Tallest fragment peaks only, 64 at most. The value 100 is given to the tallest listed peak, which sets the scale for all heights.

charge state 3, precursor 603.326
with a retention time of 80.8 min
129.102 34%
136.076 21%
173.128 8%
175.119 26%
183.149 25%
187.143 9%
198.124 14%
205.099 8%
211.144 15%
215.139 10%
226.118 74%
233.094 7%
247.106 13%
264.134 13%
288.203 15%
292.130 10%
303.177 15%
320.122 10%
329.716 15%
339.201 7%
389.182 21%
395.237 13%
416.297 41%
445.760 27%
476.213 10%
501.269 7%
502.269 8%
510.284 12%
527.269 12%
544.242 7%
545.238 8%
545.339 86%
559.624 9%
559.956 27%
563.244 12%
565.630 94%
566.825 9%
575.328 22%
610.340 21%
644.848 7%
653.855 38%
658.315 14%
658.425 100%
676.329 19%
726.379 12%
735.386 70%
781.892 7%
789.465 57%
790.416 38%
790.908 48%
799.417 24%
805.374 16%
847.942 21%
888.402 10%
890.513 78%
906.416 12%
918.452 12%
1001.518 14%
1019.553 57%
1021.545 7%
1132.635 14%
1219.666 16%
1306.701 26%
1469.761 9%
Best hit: LPQYSSLETMLEKLR
Confidence in the match: 0.99
PTMs: none
Molecular formula: C80H134N20O25S
Monoisotopic mass: 1806.9550 Da
Explained intensity: 83%
Cleavages seen: 14 of 14
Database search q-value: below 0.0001
Protein match: HECT domain E3 ubiquitin protein ligase 4 (Hectd4, E9Q2E4)
Organism: Mus musculus
Order taken from the database: none
Marked peaks: 175.119 y1, 288.203 y2, 416.297 y3, 545.339 y4, 658.425 y5, 329.716 y5 2+, 789.465 y6, 395.237 y6 2+, 890.513 y7, 445.760 y7 2+, 1019.553 y8, 510.284 y8 2+, 1132.635 y9, 566.825 y9 2+, 1219.666 y10, 610.340 y10 2+, 1306.701 y11, 653.855 y11 2+, 1469.761 y12, 735.386 y12 2+, 799.417 y13 2+, 847.942 y14 2+, 565.630 y14 3+, 211.144 b2, 339.201 b3, 502.269 b4, 676.329 b6, 918.452 b8, 644.848 y11-H2O 2+, 726.379 y12-H2O 2+, 790.416 y13-H2O 2+, 790.908 y13-NH3 2+, 658.315 b6-H2O, 183.149 a2, 198.124 int PQ-CO, 205.099 int TM-CO, 226.118 int PQ, 233.094 int TM, 264.134 int QY-CO, 292.130 int QY, 389.182 int PQY, 476.213 int PQYS, 563.244 int PQYSS, 136.076 immonium Y

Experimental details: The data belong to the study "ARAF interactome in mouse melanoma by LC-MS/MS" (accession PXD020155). Sample species: Mus musculus. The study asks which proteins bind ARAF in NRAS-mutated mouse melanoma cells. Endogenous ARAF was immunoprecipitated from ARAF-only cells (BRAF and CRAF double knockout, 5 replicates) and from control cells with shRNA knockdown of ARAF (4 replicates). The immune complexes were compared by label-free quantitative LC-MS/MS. Experimental condition: strain: NRAS-mutated mouse melanoma cells; material: cultured melanoma cells; medium: HAM F-12 with 10% fetal bovine serum; extract: anti-ARAF immunoprecipitation, on-bead tryptic digest. Proteins were proteolysed with trypsin. MS/MS on Q Exactive HF-X, fragmentation by HCD.